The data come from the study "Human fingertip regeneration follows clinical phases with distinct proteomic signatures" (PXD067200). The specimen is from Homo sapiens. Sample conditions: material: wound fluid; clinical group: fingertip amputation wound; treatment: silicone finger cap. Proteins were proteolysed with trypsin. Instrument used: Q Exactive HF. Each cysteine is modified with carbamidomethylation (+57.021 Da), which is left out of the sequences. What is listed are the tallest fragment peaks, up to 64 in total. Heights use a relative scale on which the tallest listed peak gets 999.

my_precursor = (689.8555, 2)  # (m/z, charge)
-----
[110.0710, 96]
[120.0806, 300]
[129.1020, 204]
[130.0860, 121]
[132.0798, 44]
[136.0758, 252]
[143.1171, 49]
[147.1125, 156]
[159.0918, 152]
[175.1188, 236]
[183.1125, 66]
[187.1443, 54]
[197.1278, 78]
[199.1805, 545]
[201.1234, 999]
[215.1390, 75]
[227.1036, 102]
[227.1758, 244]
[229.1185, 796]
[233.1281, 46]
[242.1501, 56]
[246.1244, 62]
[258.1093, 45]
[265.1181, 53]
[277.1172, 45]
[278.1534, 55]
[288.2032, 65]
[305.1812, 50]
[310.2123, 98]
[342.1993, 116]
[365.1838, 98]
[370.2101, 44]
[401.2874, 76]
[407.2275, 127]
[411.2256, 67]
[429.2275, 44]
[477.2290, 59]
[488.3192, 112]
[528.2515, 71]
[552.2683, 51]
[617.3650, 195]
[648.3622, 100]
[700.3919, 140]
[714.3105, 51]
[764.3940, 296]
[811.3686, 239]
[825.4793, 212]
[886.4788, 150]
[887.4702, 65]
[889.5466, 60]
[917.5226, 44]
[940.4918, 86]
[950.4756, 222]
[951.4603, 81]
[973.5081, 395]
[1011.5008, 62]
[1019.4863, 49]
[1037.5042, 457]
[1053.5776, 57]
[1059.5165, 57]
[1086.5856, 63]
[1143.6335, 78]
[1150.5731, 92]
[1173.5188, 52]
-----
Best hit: DLLSWM(ox)ESIIR (99%)
Modifications: oxidation on M6; Formula: C61H99N15O19S; Calculated mass: 1377.6962 Da; Error: +0.2 ppm; Share of listed intensity explained: 57%; Precursor neutral mass: 1377.696 Da; Order not fixed by the main ion series: D1-L2
Peak annotations:
| m/z | ion |
|---|---|
| 159.09 | immonium W |
| 175.12 | y1 |
| 199.18 | internal LL-CO |
| 201.12 | a2 |
| 227.18 | internal LL |
| 229.12 | b2 |
| 288.20 | y2 |
| 342.20 | b3 |
| 401.29 | y3 |
| 411.23 | b4-H2O |
| 429.23 | b4 |
| 488.32 | y4 |
| 617.37 | y5 |
| 764.39 | y6 |
| 886.48 | y7-CH4SO |
| 950.48 | y7 |
| 973.51 | y8-CH4SO |
| 1019.49 | y8-H2O |
| 1037.50 | y8 |
| 1150.57 | y9 |